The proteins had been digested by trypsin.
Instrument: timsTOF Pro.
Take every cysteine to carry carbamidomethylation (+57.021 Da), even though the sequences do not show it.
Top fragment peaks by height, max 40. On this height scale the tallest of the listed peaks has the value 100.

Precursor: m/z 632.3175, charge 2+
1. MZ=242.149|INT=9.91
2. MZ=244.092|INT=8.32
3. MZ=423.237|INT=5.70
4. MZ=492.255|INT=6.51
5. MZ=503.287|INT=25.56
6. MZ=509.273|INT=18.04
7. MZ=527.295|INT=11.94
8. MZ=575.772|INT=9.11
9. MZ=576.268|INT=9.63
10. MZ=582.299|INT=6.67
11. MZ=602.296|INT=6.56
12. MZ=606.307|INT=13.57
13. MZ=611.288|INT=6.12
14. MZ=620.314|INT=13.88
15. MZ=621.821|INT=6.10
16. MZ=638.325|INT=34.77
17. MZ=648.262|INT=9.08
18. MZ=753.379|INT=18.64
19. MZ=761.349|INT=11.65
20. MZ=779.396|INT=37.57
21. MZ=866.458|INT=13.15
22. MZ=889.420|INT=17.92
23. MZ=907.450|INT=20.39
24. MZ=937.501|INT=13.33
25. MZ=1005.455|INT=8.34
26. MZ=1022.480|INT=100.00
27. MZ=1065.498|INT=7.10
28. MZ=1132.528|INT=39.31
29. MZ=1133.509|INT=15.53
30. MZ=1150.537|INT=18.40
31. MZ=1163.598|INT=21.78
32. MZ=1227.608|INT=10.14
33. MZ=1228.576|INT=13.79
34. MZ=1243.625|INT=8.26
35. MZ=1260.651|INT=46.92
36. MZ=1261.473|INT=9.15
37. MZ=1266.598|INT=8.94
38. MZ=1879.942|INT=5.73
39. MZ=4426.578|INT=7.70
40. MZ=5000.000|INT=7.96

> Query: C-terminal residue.
Lysine, i.e. K.

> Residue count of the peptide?
10 amino acid residues.

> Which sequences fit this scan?
IQDQFEQIDK
Match confidence: confident, 99%
Next best: -

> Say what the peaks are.
1022.480  y8
1132.528  y9-H2O
779.396  y6
503.287  y4
907.450  y7
1150.537  y9
889.420  b7
1133.509  y9-NH3
761.349  b6
242.149  b2
575.772  y9++
1005.455  y8-NH3
244.092  int QD

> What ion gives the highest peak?
m/z 1022.480 = y8; the last 8 residues (DQFEQIDK), charge 1+.

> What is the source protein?
Nuclear pore protein (EDS130_LOCUS4221, A0A813S0R5, Adineta ricciae), residues 100 to 109; it is shared, with other genes numbering 7.

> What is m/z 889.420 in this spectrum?
Peak at m/z 889.420, assigned b7: the first 7 residues (IQDQFEQ), charge 1+.

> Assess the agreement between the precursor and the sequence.
Calc. m/z 632.3144, error +4.9 ppm.